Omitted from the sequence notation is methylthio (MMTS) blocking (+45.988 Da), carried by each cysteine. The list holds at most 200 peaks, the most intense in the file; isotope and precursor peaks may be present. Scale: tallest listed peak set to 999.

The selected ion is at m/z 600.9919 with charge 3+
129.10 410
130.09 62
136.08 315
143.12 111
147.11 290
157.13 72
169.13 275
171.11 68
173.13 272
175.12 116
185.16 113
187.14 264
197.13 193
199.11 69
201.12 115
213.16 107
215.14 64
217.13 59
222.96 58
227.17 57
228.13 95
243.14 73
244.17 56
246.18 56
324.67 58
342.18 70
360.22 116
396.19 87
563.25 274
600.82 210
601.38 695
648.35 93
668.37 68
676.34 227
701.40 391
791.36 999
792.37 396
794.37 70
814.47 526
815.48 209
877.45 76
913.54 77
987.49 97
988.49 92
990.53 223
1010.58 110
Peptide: YRENLDPVLNNINVK
Confidence in the match: high, 99%
Modifications: none
Matched intensity: 67%
Cleavages seen: 9 of 14
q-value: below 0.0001
From protein: Bile pigment transporter 1 (BPT1, P14772)
Residues: 1311-1325
Organism: Saccharomyces cerevisiae
Residues the ladder does not order: Y1-N4, N10-I12
Marked peaks:
y1	147.11
y2	246.18
y3	360.22
y6	701.40
y7	814.47
y8	913.54
y9	1010.58
b4	563.25
b5	676.34
b6	791.36
b6²⁺	396.19
b8	987.49
y1-H2O	129.10
y1-NH3	130.09
y12-NH3²⁺	668.37
a5	648.35
internal-PV-CO	169.13
internal-VL-CO	185.16
internal-PV	197.13
internal-VL	213.16
internal-NL	228.13
internal-LNN	342.18
Y immonium	136.08
b6 isotope	792.37
y7 isotope	815.48
b8 isotope	988.49

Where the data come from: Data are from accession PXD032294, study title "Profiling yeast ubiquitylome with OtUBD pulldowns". The specimen is from Saccharomyces cerevisiae. The sample: material: whole cell lysate, affinity pulldown eluate; medium: YPD; time: mid-exponential phase. Enzyme used for proteolysis: trypsin. Source instrument: Q Exactive.